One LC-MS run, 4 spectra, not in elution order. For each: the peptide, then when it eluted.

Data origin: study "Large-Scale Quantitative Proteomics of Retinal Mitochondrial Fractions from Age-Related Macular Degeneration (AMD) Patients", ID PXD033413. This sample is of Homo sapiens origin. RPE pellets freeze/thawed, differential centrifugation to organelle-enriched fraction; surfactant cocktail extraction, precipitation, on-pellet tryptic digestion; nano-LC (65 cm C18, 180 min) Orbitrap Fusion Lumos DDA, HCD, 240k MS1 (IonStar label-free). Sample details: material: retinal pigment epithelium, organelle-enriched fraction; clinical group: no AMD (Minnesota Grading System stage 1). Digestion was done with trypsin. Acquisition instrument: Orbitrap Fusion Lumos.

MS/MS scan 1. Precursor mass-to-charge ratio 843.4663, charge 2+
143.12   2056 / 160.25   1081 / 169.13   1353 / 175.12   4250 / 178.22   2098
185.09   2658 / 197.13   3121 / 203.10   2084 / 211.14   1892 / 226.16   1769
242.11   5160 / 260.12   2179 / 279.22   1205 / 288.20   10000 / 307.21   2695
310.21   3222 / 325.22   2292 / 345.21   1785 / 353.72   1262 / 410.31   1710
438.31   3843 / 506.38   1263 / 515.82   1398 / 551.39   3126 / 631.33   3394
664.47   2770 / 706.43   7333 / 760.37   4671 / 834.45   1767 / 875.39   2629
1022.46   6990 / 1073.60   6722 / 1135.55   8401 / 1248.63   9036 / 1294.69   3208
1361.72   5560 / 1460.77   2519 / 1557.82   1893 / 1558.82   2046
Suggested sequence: KPVIIIFDEPMDIR [high]
Peaks accounted for:
169.13	int. PV-CO
175.12	y1+
197.13	int. PV
226.16	b2+
288.20	y2+
307.21	b3-H2O+
310.21	int. PVI
325.22	b3+
410.31	a4+
438.31	b4+
551.39	b5+
631.33	y5+
760.37	y6+
875.39	y7+
1022.46	y8+
1135.55	y9+
1248.63	y10+
1361.72	y11+
1460.77	y12+
RT (min): 112.3

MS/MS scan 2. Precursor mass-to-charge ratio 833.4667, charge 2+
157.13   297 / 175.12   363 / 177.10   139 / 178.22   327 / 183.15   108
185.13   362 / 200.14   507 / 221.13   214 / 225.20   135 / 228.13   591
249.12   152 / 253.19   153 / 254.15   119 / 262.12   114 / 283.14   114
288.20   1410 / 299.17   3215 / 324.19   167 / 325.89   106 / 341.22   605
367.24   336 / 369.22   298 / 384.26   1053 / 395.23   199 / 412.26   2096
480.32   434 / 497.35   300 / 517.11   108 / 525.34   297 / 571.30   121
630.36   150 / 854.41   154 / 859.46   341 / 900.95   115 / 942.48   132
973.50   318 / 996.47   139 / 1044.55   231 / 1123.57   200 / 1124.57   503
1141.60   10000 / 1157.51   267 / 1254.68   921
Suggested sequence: ALNLLPANTQINDIR [high]
Peaks accounted for:
157.13	a2+
175.12	y1+
185.13	b2+
200.14	int. LN-CO
228.13	int. LN
283.14	int. PAN
288.20	y2+
299.17	b3+
341.22	int. LNL
384.26	a4+
395.23	b4-NH3+
412.26	b4+
497.35	a5+
525.34	b5+
571.30	y10++
630.36	y5+
859.46	y7+
973.50	y8+
1044.55	y9+
1123.57	y10-H2O+
1124.57	y10-NH3+
1141.60	y10+
1254.68	y11+
RT (min): 99.1

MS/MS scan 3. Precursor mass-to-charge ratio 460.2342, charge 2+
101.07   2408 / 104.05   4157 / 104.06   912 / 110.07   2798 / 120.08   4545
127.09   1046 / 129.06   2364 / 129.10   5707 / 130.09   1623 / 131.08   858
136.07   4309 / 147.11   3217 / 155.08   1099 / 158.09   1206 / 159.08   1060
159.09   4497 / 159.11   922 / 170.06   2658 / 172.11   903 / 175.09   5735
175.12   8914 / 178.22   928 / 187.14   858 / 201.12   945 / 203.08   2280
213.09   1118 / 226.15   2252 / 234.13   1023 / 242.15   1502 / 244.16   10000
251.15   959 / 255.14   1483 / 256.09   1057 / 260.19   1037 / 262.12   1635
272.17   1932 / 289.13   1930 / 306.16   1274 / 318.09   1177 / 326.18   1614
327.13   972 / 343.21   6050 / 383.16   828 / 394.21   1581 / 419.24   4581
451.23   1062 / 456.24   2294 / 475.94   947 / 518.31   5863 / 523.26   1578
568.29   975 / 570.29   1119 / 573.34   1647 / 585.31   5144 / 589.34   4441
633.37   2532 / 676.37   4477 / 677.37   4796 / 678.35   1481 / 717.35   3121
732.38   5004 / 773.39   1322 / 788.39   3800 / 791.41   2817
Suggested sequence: GADSAVFPR [high]
Peaks accounted for:
101.07	a2+
120.08	immonium F
129.06	b2+
158.09	y1-NH3+
175.12	y1+
255.14	y2-NH3+
272.17	y2+
419.24	y3+
451.23	precursor-H2O++
518.31	y4+
589.34	y5+
676.37	y6+
773.39	y7-H2O+
791.41	y7+
RT (min): 36.4

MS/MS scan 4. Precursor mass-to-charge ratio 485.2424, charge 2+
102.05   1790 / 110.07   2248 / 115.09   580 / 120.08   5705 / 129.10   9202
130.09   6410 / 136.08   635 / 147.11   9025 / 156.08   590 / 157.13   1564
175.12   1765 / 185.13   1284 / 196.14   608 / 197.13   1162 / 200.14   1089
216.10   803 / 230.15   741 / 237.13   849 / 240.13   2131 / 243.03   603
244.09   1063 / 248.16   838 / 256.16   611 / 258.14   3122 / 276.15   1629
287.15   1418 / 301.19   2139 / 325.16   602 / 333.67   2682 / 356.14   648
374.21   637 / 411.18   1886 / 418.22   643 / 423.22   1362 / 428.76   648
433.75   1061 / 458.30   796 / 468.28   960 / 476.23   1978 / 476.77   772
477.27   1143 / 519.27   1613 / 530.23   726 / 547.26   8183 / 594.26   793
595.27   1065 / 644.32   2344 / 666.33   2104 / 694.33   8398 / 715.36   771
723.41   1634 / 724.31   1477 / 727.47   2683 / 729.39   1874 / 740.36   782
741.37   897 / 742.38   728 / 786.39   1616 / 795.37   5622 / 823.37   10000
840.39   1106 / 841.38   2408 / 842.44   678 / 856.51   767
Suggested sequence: FRNEFEK [fairly high]
Peaks accounted for:
102.05	immonium E
120.08	immonium F
129.10	y1-H2O+
130.09	y1-NH3+
147.11	y1+
216.10	int. NE-CO
244.09	int. NE
258.14	y2-H2O+
276.15	y2+
287.15	b2-NH3+
418.22	b3+
423.22	y3+
476.23	precursor-H2O++
519.27	a4+
530.23	b4-NH3+
547.26	b4+
666.33	a5+
694.33	b5+
795.37	a6+
823.37	b6+
RT (min): 25.9